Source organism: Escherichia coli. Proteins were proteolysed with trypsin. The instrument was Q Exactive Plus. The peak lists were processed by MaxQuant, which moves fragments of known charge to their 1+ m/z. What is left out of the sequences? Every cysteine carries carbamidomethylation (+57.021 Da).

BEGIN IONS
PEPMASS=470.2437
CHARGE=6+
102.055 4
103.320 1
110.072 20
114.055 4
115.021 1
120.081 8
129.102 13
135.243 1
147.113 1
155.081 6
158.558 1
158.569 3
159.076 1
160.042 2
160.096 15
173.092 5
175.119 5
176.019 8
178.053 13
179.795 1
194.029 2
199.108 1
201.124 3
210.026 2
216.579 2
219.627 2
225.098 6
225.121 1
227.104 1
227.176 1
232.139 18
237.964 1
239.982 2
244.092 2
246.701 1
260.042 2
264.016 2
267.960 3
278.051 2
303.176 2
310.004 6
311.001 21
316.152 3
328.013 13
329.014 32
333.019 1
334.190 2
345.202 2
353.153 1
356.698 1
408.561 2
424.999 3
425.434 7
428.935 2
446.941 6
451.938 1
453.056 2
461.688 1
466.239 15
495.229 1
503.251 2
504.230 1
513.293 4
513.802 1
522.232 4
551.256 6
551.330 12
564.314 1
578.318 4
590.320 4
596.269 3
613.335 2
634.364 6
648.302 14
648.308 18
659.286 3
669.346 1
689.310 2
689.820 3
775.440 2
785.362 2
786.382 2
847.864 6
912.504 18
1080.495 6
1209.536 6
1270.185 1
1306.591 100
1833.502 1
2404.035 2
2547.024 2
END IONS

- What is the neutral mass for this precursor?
  In daltons, 2815.419, from (m/z − 1.00728) × 6.

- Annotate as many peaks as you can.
  175.12: y1; 232.14: y2; 551.26: y5; 648.31: y6; 785.36: y7; 1080.50: y10; 1209.54: y11; 1306.59: y12; 689.31: y13²⁺; 201.12: b2; 466.24: b5; 775.44: b8; 912.50: b9; 513.29: b10²⁺; 634.36: b12²⁺; 596.27: y11-H2O²⁺; 155.08: internal PG; 173.09: internal AT; 199.11: internal PE-CO; 225.10: internal SH; 227.10: internal PE; 227.18: internal LI; 353.15: internal SHGA; 522.23: internal PESHA; 659.29: internal PESHAH; 102.06: imm. E; 110.07: imm. H; 120.08: imm. F

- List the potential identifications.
  LSHGALPVHLIEATAPESHAHPGFDGR
Estimated confidence: high
Lower-ranked matches: n/a